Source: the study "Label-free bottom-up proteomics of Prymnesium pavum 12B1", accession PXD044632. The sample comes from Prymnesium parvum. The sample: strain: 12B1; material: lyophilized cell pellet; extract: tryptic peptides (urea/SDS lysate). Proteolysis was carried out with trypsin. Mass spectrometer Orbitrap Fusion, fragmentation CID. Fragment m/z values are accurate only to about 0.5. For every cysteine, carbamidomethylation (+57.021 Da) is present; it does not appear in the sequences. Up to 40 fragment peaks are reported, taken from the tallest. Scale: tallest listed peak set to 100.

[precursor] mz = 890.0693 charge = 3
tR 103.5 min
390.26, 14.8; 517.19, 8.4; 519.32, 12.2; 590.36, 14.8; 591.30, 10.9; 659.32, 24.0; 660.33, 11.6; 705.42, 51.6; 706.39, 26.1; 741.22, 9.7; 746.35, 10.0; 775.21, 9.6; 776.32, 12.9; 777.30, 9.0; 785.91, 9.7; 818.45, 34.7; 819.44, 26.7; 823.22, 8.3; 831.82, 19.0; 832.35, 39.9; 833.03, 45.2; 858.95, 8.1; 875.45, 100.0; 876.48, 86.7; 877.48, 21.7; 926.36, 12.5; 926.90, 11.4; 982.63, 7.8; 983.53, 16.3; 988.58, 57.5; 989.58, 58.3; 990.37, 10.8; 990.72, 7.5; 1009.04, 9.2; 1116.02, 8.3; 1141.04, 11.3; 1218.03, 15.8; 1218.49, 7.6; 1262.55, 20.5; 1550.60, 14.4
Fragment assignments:
390.26  y4
519.32  y5
590.36  y6
705.42  y7
818.45  y8
875.45  y9
988.58  y10
1141.04  y24(2+)
517.19  b5
659.32  b7
746.35  b8
741.22  b16(2+)
926.36  b20(2+)
982.63  b21(2+)
1550.60  b17-NH3
831.82  b18-H2O(2+)
660.33  b7 13C
706.39  y7 13C
Peptide matches:
  GEAMQAASDASDSGMASIIGLDAETAAK, probability 90%
Chemical formula: C107H178N30O45S2 | Error: -5.4 ppm | Share of listed intensity explained: 49% | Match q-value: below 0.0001 | Neutral mass: 2667.186 Da